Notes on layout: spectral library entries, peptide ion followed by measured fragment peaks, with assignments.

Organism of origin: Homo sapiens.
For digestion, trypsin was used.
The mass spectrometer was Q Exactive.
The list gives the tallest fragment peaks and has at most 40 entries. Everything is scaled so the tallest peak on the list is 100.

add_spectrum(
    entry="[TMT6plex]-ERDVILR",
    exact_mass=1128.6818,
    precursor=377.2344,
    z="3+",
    ions={112.087: (22, "Imm-R-NH3"), 115.086: 21, 116.070: 18, 136.075: 7, 156.113: 25, 158.092: (27, "y1-NH3"), 175.119: (100, "y1"), 185.165: 9, 187.107: (7, "internal-DV-CO"), 199.180: (12, "internal-IL-CO"), 215.102: (7, "internal-DV"), 227.175: (7, "internal-IL"), 230.170: (29, "intact tag"), 244.162: 7, 258.160: (16, "b2++"), 267.166: 9, 271.176: (28, "y2-NH3"), 279.681: 42, 288.202: (54, "y2"), 312.680: 8, 315.673: (84, "b3++"), 331.217: (15, "a1"), 351.210: 7, 359.211: (19, "b1"), 364.715: 7, 365.208: (15, "b4++"), 401.286: (49, "y3"), 407.752: 32, 470.292: 7, 473.292: 7, 498.286: (13, "b2-NH3"), 500.354: (33, "y4"), 510.341: 6, 541.328: 9, 572.283: 7, 613.313: (64, "b3-NH3"), 615.381: (20, "y5"), 657.369: 9, 712.381: (7, "b4-NH3"), 754.457: (7, "y6-NH3")}
)
Confidence: near certain, 99%

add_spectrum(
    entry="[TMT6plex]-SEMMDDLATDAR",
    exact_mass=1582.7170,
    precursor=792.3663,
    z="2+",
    ions={112.086: (6, "Imm-R-NH3"), 114.066: 7, 116.070: 7, 158.092: (13, "y1-NH3"), 169.133: 7, 175.119: (30, "y1"), 176.159: 12, 188.159: 16, 217.082: (5, "internal-TD"), 229.129: (12, "y2-NH3"), 230.170: (87, "intact tag"), 246.156: (100, "y2"), 273.212: 6, 289.208: (6, "a1"), 301.206: 7, 317.202: (10, "b1"), 358.229: 6, 376.275: 20, 418.249: (10, "a2"), 446.245: (27, "b2"), 473.255: 41, 473.327: 34, 542.351: 5, 560.361: 5, 577.284: (20, "b3"), 586.339: 10, 646.351: (26, "y6"), 699.423: 8, 708.325: (8, "b4"), 743.422: 12, 752.429: 5, 761.376: (11, "y7"), 823.350: (16, "b5"), 938.378: (50, "b6"), 943.488: 6, 944.493: 7, 1051.462: (9, "b7"), 1327.708: 6, 1425.592: 5, 1426.588: 8}
)
Confidence: near certain, 99%

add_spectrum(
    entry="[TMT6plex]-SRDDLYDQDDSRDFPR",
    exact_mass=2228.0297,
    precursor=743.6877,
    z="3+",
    ions={110.071: 10, 112.087: (18, "Imm-R-NH3"), 115.086: 14, 116.070: 9, 120.080: (14, "Imm-F"), 136.076: (77, "Imm-Y"), 158.092: (22, "y1-NH3"), 175.119: (91, "y1"), 175.156: 8, 176.160: 9, 188.159: 13, 227.114: 11, 230.170: (100, "intact tag"), 255.145: (24, "y2-NH3"), 272.171: (21, "y2"), 273.212: 10, 343.144: 9, 352.182: (21, "b4++"), 359.167: (20, "internal-DSR"), 359.212: 9, 371.138: 19, 376.276: 30, 389.204: (45, "y6++"), 419.239: (50, "y3"), 431.283: 8, 446.718: (12, "y7++"), 470.208: 9, 534.270: (9, "y4"), 547.770: (9, "b7++"), 568.261: (13, "y9++"), 571.304: (8, "b3-NH3"), 588.334: (8, "b3"), 606.330: 9, 686.329: (37, "b4-NH3"), 703.358: (15, "b4"), 717.279: 10, 760.376: (11, "y6-NH3"), 799.414: (12, "b5-NH3"), 1077.505: (10, "b7-NH3"), 1094.531: (16, "b7")}
)
Confidence: very likely, 90%

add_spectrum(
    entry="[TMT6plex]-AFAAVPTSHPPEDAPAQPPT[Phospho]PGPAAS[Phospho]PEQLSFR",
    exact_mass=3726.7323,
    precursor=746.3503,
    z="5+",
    ions={110.071: (26, "Imm-H"), 120.081: (20, "Imm-F"), 141.102: (21, "internal-AP-CO"), 167.081: 20, 169.097: (17, "internal-AP"), 175.119: (25, "y1"), 181.097: 24, 195.112: (16, "internal-PP"), 227.102: (13, "internal-PE"), 230.170: (40, "intact tag"), 238.118: 11, 278.150: 19, 297.155: (14, "internal-PAQ"), 301.206: (18, "b1"), 376.126: (31, "internal-PPT[Phospho]"), 376.275: 23, 409.219: (26, "y3"), 439.181: (48, "internal-PPED"), 448.275: (16, "b2"), 473.328: 12, 482.223: 16, 510.218: (23, "internal-PPEDA"), 519.312: (42, "b3"), 522.302: (25, "y4"), 590.349: (100, "b4"), 650.360: (38, "y5"), 678.308: 11, 689.418: (82, "b5"), 695.335: 13, 713.698: 13, 775.396: (36, "b13++"), 779.402: (18, "y6"), 806.368: 12, 810.913: (35, "b14++"), 876.456: (23, "y7"), 1016.514: (20, "y9-H3PO4"), 1111.607: (20, "b9"), 1184.602: (16, "y11-H3PO4"), 1241.623: (14, "y12-H3PO4"), 1338.680: (18, "y13-H3PO4")}
)
Confidence: near certain, 99%

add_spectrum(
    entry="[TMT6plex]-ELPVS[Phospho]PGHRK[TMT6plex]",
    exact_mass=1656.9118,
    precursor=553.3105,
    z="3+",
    ions={110.071: (25, "Imm-H"), 175.156: 6, 176.159: 11, 188.159: 15, 201.086: 6, 230.170: (100, "intact tag"), 248.180: 10, 326.707: (9, "y3-NH3++"), 331.217: (24, "a1"), 359.212: (64, "b1"), 376.275: (36, "y1"), 403.748: (14, "y5-NH3++"), 412.258: (35, "y5++"), 444.301: (15, "a2"), 466.251: 8, 472.295: (62, "b2"), 514.976: 6, 515.350: (13, "y2-NH3"), 520.651: (23, "parent-H3PO4+++"), 536.315: 7, 544.828: (25, "y8-H3PO4++"), 569.350: (12, "b3"), 601.371: (8, "y9-H3PO4++"), 601.838: 9, 640.422: (7, "a4"), 652.407: (7, "y3-NH3"), 665.383: 7, 666.381: 9, 668.416: (7, "b4"), 693.398: 9, 701.411: 13, 701.909: 20, 709.429: (9, "y4-NH3"), 731.395: 6, 737.438: (11, "b5-H3PO4"), 930.523: 6, 931.520: 10, 1088.650: (15, "y8-H3PO4"), 1243.685: 6, 1245.690: 7}
)
Confidence: near certain, 99%